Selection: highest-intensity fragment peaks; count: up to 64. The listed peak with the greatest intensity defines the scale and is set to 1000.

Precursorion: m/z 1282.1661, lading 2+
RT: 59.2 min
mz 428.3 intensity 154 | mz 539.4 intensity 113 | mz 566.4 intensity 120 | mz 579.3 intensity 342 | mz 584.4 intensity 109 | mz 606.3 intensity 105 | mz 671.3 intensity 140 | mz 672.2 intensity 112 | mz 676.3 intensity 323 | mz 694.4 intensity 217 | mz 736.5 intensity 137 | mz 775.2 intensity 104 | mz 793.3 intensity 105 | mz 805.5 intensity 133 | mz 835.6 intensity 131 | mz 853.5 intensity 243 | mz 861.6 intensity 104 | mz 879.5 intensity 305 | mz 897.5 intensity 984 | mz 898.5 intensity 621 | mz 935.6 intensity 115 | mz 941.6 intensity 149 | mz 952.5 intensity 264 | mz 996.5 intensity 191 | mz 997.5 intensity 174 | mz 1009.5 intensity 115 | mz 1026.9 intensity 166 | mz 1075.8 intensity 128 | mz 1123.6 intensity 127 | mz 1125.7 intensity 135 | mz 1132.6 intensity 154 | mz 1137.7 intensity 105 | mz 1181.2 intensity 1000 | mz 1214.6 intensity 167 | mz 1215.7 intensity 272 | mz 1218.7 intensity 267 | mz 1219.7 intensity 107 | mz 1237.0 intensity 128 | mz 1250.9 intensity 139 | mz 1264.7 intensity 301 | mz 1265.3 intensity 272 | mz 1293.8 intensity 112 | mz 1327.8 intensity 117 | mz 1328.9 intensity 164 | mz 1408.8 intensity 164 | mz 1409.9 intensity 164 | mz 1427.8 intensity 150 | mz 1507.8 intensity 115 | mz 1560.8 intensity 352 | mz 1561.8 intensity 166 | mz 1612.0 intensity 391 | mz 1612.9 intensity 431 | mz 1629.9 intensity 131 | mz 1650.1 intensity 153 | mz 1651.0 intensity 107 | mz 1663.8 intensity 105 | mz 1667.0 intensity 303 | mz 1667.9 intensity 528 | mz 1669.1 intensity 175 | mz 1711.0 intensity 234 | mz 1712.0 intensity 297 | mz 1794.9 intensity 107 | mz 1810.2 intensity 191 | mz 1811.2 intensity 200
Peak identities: [(584.4, "y5"), (671.3, "y6 +S"), (897.5, "y8 +PE"), (996.5, "y9 +V"), (1214.6, "y11 +SM"), (1327.8, "y12 +L"), (1612.0, "y15 +GQV"), (1711.0, "y16 +V"), (1075.8, "y21^2"), (853.5, "b10"), (952.5, "b11 +V"), (1009.5, "b12 +G"), (1137.7, "b13 +Q"), (1667.0, "b18"), (566.4, "y5-H2O"), (879.5, "y8-H2O"), (736.5, "b9-H2O"), (835.6, "b10-H2O"), (1218.7, "b14-H2O"), (898.5, "y8 M+1"), (1612.9, "y15 M+1"), (1712.0, "y16 M+1")]
Ranking:
- AGGEVSGPVVVGQVLSMVPESHKN(deam)GK (85%)
Modifications: deamidation on N24
Formula: C110H183N31O37S
Precursor error: +2.5 ppm
Explained intensity: 42%
Backbone bonds with an ion: 11 of 25
Source protein: Phenylalanine--tRNA ligase beta subunit (pheT, U1GEQ8)
Protein positions: 40-65
Species: Cutibacterium granulosum
Neutral mass: 2562.318 Da
Residues the ladder does not order: A1-V5, S6-V10, S16-M17, P19-E20, H22-K26

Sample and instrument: The sample originates from Cutibacterium granulosum DSM 20700. Digestion of the proteins employed trypsin. Mass spectrometer Orbitrap Fusion Lumos, fragmentation CID. Fragment m/z values are accurate only to about 0.5.